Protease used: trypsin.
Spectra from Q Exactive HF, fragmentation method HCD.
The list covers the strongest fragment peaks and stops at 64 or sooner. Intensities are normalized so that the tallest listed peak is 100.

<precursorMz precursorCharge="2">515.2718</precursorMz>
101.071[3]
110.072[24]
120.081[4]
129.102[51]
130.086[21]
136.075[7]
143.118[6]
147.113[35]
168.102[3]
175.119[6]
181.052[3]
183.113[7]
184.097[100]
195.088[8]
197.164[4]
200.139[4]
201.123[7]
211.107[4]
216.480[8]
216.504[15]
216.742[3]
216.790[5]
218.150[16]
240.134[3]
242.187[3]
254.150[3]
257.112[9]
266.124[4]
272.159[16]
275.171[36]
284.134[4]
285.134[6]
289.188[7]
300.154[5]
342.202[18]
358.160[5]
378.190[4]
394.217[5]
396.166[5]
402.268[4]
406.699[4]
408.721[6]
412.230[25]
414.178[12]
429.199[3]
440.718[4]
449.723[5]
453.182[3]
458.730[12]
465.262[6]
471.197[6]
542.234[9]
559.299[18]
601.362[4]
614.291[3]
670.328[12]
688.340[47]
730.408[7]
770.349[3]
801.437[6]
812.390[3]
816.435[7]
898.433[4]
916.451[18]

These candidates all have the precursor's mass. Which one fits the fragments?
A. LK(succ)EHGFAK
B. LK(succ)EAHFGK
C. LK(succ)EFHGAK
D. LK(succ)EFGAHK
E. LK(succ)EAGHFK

Answer: C
Matched fragment ions of the b and y series: 9 for A, 6 for B, 12 for C, 7 for D and 7 for E.

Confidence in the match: 90%
Interpreted peaks: 110.072: immonium H, 120.081: immonium F, 129.102: y1-H2O+, 130.086: y1-NH3+, 147.113: y1+, 195.088: HG internal, 200.139: y2-H2O+, 201.123: y2-NH3+, 218.150: y2+, 266.124: HGA internal, 275.171: y3+, 285.134: FH internal, 342.202: b2+, 358.160: K(succ)E internal, 378.190: b5++, 394.217: y4-H2O+, 396.166: EFH-H2O internal, 406.699: b6++, 412.230: y4+, 414.178: EFH internal, 449.723: y7-H2O++, 458.730: y7++, 471.197: EFHG internal, 559.299: y5+, 670.328: y6-H2O+, 688.340: y6+, 812.390: b6+, 898.433: y7-H2O+, 916.451: y7+